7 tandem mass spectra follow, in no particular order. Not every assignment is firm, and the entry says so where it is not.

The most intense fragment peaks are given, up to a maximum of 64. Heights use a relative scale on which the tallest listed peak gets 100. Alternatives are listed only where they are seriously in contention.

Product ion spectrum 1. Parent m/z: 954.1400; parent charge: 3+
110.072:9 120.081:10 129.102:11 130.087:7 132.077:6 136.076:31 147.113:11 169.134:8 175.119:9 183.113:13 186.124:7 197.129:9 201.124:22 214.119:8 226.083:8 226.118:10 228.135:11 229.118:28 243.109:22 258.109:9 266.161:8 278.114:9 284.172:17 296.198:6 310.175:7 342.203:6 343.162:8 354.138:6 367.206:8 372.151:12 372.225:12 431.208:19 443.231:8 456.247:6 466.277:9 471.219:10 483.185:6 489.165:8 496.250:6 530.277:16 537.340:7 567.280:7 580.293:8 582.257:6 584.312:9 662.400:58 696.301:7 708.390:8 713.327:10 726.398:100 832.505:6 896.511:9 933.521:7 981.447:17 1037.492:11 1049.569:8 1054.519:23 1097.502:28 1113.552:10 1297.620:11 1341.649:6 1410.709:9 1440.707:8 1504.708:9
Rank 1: IDINQEQNVISVYNNGC(+57.02)GIPVVM(+15.99)HK via the M+3 peak 99%
Intensity explained: 72%
From protein: DNA topoisomerase 2 (LOC118272495, A0A2H1VFE3)
Order not shown by the fragments: I1-D2, E6-V9, I10-V12, G16-C17, G18-I19, P20-V21
Identified fragments:
726.398	y6+
662.400	y6-CH4SO+
136.076	imm Y
229.118	b2+
1054.519	b9+
201.124	a2+
243.109	internal NQ
431.208	y3+
284.172	y2+
530.277	y4+
372.151	internal NQE
129.102	y1-H2O+
228.135	internal IN
147.113	y1+
1037.492	b9-NH3+
1113.552	y10+
471.219	internal DINQ
466.277	y4-CH4SO+
110.072	imm H
258.109	internal QE
584.312	b5+
197.129	internal PV
278.114	internal YN
896.511	y8+
1504.708	y13+
443.231	internal PVVM(+15.99)
580.293	internal PVVM(+15.99)H
266.161	y2-H2O+
214.119	internal NV
1440.707	y13-CH4SO+
169.134	internal PV-CO
343.162	internal DIN
186.124	internal NV-CO
130.087	y1-NH3+
567.280	b5-NH3+
1341.649	y12+
456.247	b4+
832.505	y8-CH4SO+
342.203	b3+
296.198	internal PVV

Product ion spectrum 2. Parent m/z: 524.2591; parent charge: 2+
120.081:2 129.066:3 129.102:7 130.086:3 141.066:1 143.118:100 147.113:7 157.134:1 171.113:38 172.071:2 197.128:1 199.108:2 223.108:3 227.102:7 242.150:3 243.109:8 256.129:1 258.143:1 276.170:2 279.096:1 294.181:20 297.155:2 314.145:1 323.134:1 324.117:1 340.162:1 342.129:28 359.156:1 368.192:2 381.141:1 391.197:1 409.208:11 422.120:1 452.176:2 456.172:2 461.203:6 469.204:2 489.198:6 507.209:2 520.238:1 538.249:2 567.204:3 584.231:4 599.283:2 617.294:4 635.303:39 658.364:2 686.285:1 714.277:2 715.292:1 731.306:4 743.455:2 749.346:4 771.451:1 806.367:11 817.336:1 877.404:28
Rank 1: AVAGNPEDFK 99%
Intensity explained: 86%
Order not shown by the fragments: A1-V2
Identified fragments:
143.118	a2+
635.303	y5+
171.113	b2+
342.129	internal PED
877.404	y8+
294.181	y2+
409.208	y3+
806.367	y7+
243.109	internal AGN
129.102	y1-H2O+
147.113	y1+
227.102	internal PE
489.198	internal PEDF
617.294	y5-H2O+
749.346	y6+
129.066	internal AG
242.150	b3+
130.086	y1-NH3+
538.249	y4+
456.172	internal NPED
199.108	internal PE-CO
172.071	internal GN
276.170	y2-H2O+
120.081	imm F
520.238	y4-H2O+
324.117	internal PED-H2O
340.162	internal AGNP
391.197	y3-H2O+

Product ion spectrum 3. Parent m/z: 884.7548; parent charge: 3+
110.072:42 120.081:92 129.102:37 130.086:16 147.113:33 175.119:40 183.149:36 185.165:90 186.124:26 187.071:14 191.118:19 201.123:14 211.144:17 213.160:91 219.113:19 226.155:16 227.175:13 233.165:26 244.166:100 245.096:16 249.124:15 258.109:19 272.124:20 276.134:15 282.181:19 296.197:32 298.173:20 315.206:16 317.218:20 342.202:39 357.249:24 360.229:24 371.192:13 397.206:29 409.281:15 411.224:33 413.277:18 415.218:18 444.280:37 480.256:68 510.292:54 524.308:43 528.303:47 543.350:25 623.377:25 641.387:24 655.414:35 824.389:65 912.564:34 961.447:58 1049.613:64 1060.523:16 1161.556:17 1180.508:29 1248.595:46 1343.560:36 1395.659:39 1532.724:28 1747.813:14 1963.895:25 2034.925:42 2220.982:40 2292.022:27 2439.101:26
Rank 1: VLFAGEATDNTHFSTVHGATDTGFR via the M+1 peak 99%
Intensity explained: 47%
Order not shown by the fragments: V1-L2, G5-E6, T8-D9, N10-T11, G18-D21, T22-F24
Identified fragments:
120.081	imm F
213.160	b2+
185.165	a2+
480.256	y4+
824.389	y8+
961.447	y9+
1248.595	y12+
2034.925	y19+
110.072	imm H
2220.982	y21+
175.119	y1+
1395.659	y13+
1532.724	y14+
2292.022	y22+
2439.101	y23+
1963.895	y18+
360.229	b3+
258.109	internal AGE
219.113	internal FA
191.118	internal FA-CO
1161.556	y11+
1060.523	y10+
276.134	internal FAG
201.123	internal TV
1747.813	y16+
187.071	internal GE

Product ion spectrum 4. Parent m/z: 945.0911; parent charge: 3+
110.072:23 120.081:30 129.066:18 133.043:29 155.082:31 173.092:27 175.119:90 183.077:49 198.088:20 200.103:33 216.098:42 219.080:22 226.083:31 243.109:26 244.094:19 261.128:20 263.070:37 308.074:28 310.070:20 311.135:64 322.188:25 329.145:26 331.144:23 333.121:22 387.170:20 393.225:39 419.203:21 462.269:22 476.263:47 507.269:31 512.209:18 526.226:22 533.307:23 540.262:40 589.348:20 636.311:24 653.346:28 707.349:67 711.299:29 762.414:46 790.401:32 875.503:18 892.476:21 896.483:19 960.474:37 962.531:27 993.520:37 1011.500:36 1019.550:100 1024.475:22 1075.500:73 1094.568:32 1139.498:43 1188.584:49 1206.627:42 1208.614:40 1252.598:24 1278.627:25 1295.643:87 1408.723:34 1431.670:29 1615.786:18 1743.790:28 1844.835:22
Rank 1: EAQNTNAM(+15.99)LTTFNEIDMSHIM(+31.99)AFR 20%; EAQNTNAM(+15.99)LTTFNEIDM(+31.99)SHIMAFR 20%
The site of the modification is ambiguous.
Identified fragments (top candidate):
175.119	y1+
311.135	b3-H2O+
183.077	b2-H2O+
1139.498	y9+
393.225	y3+
120.081	imm F
711.299	b7-H2O+
1743.790	y14+
173.092	a2+
329.145	b3+
322.188	y2+
1252.598	y10+
110.072	imm H
1024.475	y8+
526.226	b5-H2O+
333.121	internal NAM(+15.99)
1844.835	y15+

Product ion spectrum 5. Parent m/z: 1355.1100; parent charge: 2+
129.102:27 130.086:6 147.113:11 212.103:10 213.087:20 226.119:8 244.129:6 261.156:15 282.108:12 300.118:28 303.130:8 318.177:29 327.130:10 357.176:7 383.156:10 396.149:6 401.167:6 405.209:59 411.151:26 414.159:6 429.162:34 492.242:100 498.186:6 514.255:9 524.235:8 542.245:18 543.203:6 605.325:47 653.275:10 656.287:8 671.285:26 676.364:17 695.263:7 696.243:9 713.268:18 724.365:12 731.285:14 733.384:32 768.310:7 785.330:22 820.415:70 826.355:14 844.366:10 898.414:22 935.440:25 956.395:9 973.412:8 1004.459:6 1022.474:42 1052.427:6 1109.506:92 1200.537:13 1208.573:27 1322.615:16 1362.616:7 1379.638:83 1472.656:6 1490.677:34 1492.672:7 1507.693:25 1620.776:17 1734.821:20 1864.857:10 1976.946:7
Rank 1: TSNPDSELENLQGNVSSDSGALSSGNK via the M+2 peak 70%; TSNPDSELEN(+0.98)LQGNVSSDSGALSSGNK via the M+1 peak 15%
A deamidated peptide is hard to tell from a heavier isotope of the unmodified one.
From protein: Crossover junction endonuclease MUS81 (SFRICE_008977, A0A2H1VVG8)
Identified fragments (top candidate):
492.242	y5+
1109.506	y12+
1379.638	y15+
820.415	y9+
405.209	y4+
605.325	y6+
1022.474	y11+
429.162	internal PDSE
1490.677	y16-NH3+
733.384	y8+
318.177	y3+
300.118	internal PDS
129.102	y1-H2O+
1208.573	y13+
671.285	internal PDSELE
1507.693	y16+
935.440	y10+
213.087	internal PD
1734.821	y18+
713.268	b7-H2O+
542.245	internal PDSEL
1620.776	y17+
676.364	y7+
1322.615	y14+
261.156	y2+
826.355	b8-H2O+
731.285	b7+
1200.537	b11+
282.108	internal PDS-H2O
147.113	y1+
327.130	internal NPD
383.156	b4-NH3+
844.366	b8+
212.103	internal NP
303.130	b3+
973.412	b9+
357.176	internal LEN
1976.946	y20+
1362.616	y15-NH3+
244.129	y2-NH3+
498.186	b5-NH3+
130.086	y1-NH3+
1004.459	y11-H2O+
414.159	internal SNPD

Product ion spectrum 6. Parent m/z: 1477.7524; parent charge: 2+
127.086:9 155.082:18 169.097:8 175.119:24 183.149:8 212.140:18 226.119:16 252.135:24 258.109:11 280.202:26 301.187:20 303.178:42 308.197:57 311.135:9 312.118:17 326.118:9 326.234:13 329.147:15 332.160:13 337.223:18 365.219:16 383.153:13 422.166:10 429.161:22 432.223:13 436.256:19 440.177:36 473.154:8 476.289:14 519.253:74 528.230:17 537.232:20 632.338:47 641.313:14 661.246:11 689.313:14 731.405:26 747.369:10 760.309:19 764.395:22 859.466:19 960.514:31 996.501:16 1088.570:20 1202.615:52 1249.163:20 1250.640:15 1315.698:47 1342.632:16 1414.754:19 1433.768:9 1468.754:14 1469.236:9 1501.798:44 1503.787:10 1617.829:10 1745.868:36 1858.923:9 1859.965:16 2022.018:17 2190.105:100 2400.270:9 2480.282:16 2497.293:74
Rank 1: QEAAGPPLPAYIEDSVLNQTQVISEQR via the M+1 peak 99%
Intensity explained: 75%
From protein: SFRICE_036638 (SFRICE_036638, A0A2H1W3C8)
Order not shown by the fragments: Q1-E2, A4-G5, P6-L8, P9-A10, Y11-I12, E13-D14
Identified fragments:
2190.105	y19+
519.253	y4+
2497.293	y22+
308.197	internal PPL
1202.615	y10+
1315.698	y11+
632.338	y5+
1501.798	y13+
303.178	y2+
440.177	b5-NH3+
1745.868	y15+
960.514	y8+
731.405	y6+
252.135	internal GPP
175.119	y1+
764.395	b8+
537.232	b6-NH3+
1249.163	y22++
1088.570	y9+
859.466	y7+
1414.754	y12+
155.082	internal GP
312.118	b3-NH3+
2022.018	y17+
226.119	internal AGP
365.219	internal GPPL
2480.282	y22-NH3+
329.147	b3+
476.289	internal PPLPA
689.313	internal PAYIED
332.160	internal PAY
383.153	b4-NH3+
432.223	y3+
258.109	b2+
747.369	b8-NH3+
127.086	internal GP-CO
311.135	b3-H2O+
169.097	internal PA

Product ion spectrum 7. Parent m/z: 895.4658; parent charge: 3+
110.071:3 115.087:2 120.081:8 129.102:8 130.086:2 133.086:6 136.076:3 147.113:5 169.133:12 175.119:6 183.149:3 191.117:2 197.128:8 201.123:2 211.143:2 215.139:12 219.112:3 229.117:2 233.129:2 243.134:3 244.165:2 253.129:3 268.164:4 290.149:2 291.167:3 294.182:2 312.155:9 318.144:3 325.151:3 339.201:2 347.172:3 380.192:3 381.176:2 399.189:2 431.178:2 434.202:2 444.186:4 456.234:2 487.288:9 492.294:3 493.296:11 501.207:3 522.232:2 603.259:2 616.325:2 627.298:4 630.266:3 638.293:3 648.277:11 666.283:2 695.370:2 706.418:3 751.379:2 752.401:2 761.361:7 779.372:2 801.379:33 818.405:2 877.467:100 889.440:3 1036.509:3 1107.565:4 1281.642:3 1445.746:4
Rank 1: EIPVDSVEIKEPIQAFAW(+15.99)EPVGSK 40%
Identified fragments:
801.379	y7-NH3+
215.139	a2+
487.288	y5+
312.155	internal PVD
129.102	y1-H2O+
120.081	imm F
147.113	y1+
1445.746	y13+
627.298	internal PVDSVE
243.134	b2+
291.167	y3+
1036.509	y9+
889.440	y8+
347.172	internal QAF
130.086	y1-NH3+
399.189	internal PVDS
431.178	internal DSVE
616.325	y6+
339.201	internal PIQ
818.405	y7+
290.149	internal AFA

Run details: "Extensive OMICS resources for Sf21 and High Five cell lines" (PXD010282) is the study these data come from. Organisms in this study: Spodoptera frugiperda and Trichoplusia ni. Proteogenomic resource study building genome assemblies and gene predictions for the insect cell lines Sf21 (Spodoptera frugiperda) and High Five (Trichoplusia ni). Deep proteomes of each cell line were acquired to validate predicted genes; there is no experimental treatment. The sample was digested using trypsin. Fragment peaks have been charge-reduced to 1+ wherever their charge could be determined.